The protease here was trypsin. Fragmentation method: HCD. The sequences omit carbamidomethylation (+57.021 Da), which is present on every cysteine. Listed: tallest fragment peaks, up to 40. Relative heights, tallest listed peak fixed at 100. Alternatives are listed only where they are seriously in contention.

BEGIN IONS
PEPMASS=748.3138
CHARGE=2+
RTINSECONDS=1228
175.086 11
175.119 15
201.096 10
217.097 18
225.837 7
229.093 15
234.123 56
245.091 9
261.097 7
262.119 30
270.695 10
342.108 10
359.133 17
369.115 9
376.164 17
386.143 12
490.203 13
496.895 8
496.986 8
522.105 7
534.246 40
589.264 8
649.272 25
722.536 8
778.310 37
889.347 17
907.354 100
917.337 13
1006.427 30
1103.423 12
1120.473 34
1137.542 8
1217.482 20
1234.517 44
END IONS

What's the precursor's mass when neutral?
The expression (m/z − 1.00728) × 2 evaluates to 1494.613 Da.

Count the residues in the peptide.
Its length is 12 residues.

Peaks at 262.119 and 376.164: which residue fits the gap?
Taking the difference yields 114.045, in agreement with asparagine (N), residue mass 114.043.

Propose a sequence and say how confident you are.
{"NFNNVEEDNMNR": 0.99}

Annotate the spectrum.
175.12 y1
229.09 int. NN
234.12 a2
245.09 b2-NH3
262.12 b2
359.13 b3-NH3
376.16 b3
490.20 b4
534.25 y4
589.26 b5
649.27 y5
778.31 y6
889.35 y7-H2O
907.35 y7
1006.43 y8
1103.42 y9-NH3
1120.47 y9
1217.48 y10-NH3
1234.52 y10

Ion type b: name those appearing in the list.
b2, b3, b4 and b5.

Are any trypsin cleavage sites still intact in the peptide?
No missed cleavages.